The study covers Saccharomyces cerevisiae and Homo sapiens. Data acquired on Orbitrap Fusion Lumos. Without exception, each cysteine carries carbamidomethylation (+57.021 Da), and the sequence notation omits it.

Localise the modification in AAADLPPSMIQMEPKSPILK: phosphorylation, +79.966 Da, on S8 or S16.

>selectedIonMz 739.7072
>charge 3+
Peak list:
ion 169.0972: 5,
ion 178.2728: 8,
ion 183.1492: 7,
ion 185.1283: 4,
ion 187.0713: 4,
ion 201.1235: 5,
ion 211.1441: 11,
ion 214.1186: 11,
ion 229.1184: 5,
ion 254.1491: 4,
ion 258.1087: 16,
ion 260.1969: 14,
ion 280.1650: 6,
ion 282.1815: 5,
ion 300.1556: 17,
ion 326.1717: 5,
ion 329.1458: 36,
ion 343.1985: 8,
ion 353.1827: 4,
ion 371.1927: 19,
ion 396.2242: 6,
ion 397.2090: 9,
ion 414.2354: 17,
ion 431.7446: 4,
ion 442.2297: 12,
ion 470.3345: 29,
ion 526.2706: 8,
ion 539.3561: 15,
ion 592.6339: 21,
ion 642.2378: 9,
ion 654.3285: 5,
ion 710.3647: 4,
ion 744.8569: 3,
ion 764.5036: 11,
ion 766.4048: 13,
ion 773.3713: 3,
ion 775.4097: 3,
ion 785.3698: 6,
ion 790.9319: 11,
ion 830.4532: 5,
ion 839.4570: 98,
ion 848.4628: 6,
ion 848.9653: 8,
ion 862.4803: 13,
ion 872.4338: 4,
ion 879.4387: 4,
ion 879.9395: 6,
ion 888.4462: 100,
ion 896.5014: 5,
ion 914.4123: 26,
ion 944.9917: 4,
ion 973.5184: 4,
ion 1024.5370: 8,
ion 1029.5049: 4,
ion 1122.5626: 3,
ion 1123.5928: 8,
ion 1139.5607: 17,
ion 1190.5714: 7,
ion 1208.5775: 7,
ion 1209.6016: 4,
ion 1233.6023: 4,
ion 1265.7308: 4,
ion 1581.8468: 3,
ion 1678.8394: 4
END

It is S16, and not S8, that fits y7++ at 431.7446, y7 at 862.4803 and y9 at 1122.5626. The site is S16: AAADLPPSMIQMEPKS(+79.97)PILK.

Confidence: very high
Peak annotations:
183.1492: internal-LP-CO
187.0713: internal-AD
201.1235: internal-DL-CO
211.1441: internal-LP
214.1186: b3
229.1184: internal-DL
258.1087: internal-AAD
260.1969: y2
300.1556: internal-ADL
326.1717: internal-DLP
329.1458: b4
371.1927: internal-AADL
397.2090: internal-ADLP
414.2354: a5
431.7446: y7++
442.2297: b5
470.3345: y4
526.2706: internal-PPSMI
539.3561: y5-H3PO4
654.3285: internal-PPSMIQ
764.5036: y7-H3PO4
790.9319: y14-H3PO4++
839.4570: y15-H3PO4++
862.4803: y7
879.4387: y15-H2O++
879.9395: y15-NH3++
888.4462: y15++
914.4123: b17-NH3++
944.9917: y16++
973.5184: y8-H2O
1029.5049: y18-NH3++
1122.5626: y9
1208.5775: b12-H2O
1233.6023: y10-NH3
1265.7308: y11-H3PO4
1678.8394: y14